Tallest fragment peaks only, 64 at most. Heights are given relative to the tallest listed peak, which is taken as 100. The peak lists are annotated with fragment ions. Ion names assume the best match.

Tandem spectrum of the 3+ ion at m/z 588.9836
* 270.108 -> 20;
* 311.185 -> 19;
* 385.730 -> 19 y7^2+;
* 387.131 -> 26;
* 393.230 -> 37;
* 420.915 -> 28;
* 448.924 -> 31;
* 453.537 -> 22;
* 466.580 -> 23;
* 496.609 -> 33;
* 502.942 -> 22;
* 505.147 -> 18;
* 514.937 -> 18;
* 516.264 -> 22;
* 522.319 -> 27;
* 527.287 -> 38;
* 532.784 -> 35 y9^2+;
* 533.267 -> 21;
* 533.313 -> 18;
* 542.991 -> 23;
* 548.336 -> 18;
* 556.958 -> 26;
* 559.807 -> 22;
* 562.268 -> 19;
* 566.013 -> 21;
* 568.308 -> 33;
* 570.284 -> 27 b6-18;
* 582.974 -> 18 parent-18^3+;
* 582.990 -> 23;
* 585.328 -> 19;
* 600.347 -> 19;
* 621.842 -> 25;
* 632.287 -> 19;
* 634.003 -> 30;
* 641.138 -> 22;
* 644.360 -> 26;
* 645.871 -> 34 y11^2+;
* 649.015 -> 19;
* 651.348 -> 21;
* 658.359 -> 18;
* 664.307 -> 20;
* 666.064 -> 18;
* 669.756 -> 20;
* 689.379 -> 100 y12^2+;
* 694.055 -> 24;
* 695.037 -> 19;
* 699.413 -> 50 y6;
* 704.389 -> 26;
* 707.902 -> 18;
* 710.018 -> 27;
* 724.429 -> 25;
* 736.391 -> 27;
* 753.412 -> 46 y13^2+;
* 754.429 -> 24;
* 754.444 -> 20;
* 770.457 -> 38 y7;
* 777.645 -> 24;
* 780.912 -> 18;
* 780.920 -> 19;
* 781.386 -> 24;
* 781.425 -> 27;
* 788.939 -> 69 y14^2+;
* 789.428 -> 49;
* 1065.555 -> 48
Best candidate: TSAQSILFM[+15.9949]AKVNNPK, probability 0.90
PTMs: oxidation on M9
Monoisotopic mass: 1763.9240 Da
Share of listed intensity explained: 25%
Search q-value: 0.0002
Protein: Serine protease inhibitor A3K (Serpina3k, P07759)
Species: Mus musculus
Observed mass: 1763.929 Da
Residues the ladder does not order: T1-S2, F8-M9, K11-K16

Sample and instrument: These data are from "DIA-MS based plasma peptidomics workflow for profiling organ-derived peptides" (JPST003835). The sample under study is from Mus musculus. Proteolytic digestion was not part of the sample preparation. Data were collected on timsTOF HT.